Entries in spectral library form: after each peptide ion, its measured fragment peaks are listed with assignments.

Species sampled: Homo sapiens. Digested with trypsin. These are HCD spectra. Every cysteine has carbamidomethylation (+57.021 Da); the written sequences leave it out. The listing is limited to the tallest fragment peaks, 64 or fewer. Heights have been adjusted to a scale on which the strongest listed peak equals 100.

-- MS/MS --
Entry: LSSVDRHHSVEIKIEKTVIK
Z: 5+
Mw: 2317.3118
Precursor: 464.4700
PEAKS
110.071 11 imm H / 129.102 33 y1-H2O+ / 130.086 13 y1-NH3+ / 147.113 19 y1+ / 159.113 6
173.128 19 a2+ / 201.123 10 b2+ / 260.197 7 y2+ / 361.026 4 / 396.199 7
410.195 11 / 415.770 9 y7++ / 431.086 7 / 453.711 9 / 460.312 4 y4+
479.816 4 y8++ / 508.539 5 / 508.641 6 y13+++ / 508.790 6 / 508.977 7 y13+++ iso1
509.304 6 / 524.252 6 / 525.805 9 / 526.054 9 / 530.306 19
530.555 19 / 530.806 19 / 536.359 9 y9++ / 543.061 6 / 543.306 14
543.561 6 / 545.268 5 / 547.561 28 / 547.812 33 / 552.064 60
552.314 100 / 554.561 5 / 554.808 4 / 567.767 18 / 582.980 5
588.410 7 y5+ / 595.302 5 / 600.881 4 y10++ / 610.319 8 / 616.320 4
624.309 14 b11++ / 643.682 7 / 645.037 5 / 645.363 4 / 649.350 4
649.689 7 / 650.419 6 y11++ / 658.034 4 / 677.721 9 y17+++ / 678.061 12 y17+++ iso1
682.324 11 / 687.046 4 b18+++ / 687.381 9 b18+++ iso1 / 688.359 5 / 688.860 6
693.929 11 y12++ / 707.065 5 / 717.449 11 y6+ / 830.533 10 y7+
Estimated confidence: 99%